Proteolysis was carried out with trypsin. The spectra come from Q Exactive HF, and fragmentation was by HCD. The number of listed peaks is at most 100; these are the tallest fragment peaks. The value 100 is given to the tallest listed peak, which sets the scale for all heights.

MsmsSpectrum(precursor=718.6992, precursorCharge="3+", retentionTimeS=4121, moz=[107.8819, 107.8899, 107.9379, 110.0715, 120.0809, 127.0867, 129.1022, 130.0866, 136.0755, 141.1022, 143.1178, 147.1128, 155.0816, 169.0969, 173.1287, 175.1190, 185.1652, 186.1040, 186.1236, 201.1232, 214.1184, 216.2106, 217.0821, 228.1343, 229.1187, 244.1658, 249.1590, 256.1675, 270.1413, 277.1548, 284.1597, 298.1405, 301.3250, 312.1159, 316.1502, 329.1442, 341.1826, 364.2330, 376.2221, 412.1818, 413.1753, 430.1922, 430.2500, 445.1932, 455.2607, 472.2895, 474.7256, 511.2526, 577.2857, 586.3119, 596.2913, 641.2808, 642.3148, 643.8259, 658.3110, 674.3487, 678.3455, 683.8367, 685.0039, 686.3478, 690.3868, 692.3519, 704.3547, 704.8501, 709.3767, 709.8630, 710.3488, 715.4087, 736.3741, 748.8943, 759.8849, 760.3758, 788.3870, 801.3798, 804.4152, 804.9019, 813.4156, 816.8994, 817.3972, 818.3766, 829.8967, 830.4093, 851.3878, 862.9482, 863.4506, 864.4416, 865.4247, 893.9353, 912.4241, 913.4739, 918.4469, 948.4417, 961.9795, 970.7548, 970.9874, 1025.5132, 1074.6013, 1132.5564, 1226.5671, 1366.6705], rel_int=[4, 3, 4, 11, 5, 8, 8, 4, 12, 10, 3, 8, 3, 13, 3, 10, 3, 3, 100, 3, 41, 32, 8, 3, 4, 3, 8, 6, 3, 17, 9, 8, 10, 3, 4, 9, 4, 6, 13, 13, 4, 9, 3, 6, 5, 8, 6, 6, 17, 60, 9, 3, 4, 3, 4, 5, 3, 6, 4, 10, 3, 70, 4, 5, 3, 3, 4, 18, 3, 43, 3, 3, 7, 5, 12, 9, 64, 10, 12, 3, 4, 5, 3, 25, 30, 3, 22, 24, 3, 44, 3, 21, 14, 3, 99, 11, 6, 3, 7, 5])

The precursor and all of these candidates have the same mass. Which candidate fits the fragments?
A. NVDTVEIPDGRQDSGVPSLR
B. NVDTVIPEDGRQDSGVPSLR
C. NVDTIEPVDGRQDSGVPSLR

Answer: A
Series b and y, matched ions: 14 for A, 12 for B and 11 for C.

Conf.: very strong, 99%
Peaks accounted for:
- int TV-CO, 173.1287
- y1, 175.1190
- a2, 186.1236
- int TV, 201.1232
- b2, 214.1184
- int DT, 217.0821
- y4-NH3 2+, 228.1343
- int VE, 229.1187
- int VPS, 284.1597
- int VDT-H2O, 298.1405
- b3-NH3, 312.1159
- int VDT, 316.1502
- b3, 329.1442
- int SGVP, 341.1826
- b4-H2O, 412.1818
- b4, 430.1922
- int DTVE, 445.1932
- y4-NH3, 455.2607
- y4, 472.2895
- b5-H2O, 511.2526
- y11 2+, 586.3119
- b6-NH3, 641.2808
- y12 2+, 643.8259
- y13-NH3 2+, 683.8367
- y13 2+, 692.3519
- y7, 715.4087
- y14 2+, 748.8943
- y15-H2O 2+, 804.4152
- y15-NH3 2+, 804.9019
- y15 2+, 813.4156
- y16 2+, 862.9482
- y16 2+ isotope, 863.4506
- y17 2+, 913.4739
- y18-H2O 2+, 961.9795
- y18 2+, 970.9874
- y13-NH3, 1366.6705